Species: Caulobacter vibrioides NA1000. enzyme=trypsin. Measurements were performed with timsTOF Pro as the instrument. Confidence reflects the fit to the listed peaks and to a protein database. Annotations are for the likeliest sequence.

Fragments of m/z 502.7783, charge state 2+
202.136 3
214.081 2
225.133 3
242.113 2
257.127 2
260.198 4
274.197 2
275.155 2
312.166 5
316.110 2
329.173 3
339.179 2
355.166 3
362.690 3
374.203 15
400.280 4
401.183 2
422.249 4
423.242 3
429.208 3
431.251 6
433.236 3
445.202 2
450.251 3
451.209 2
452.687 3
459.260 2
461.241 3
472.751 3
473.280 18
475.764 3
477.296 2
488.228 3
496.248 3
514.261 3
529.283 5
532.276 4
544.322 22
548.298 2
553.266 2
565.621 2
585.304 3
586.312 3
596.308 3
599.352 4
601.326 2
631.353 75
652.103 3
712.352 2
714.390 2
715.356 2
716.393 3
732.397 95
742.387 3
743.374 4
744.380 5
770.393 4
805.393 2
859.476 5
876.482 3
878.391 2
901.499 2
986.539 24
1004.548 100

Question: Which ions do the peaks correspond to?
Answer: 473.280 = y4; 544.322 = y5; 631.353 = y6; 732.397 = y7; 459.260 = y9++; 374.203 = b4; 461.241 = b5; 532.276 = b6; 714.390 = y7-H2O; 450.251 = y9-H2O++; 514.261 = b6-H2O; 1004.548 = prec; 257.127 = internal-AGQ

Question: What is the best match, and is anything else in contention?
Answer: SGKTSAGQLR (99%)

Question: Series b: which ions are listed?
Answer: b4, b5 and b6.

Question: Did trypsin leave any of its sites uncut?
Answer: No cut occurred after K3, so the count is 1.

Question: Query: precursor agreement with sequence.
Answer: A theoretical m/z of 502.7778 puts the error at +1.0 ppm.

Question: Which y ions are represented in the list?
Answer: y4, y5, y6, y7 and y9.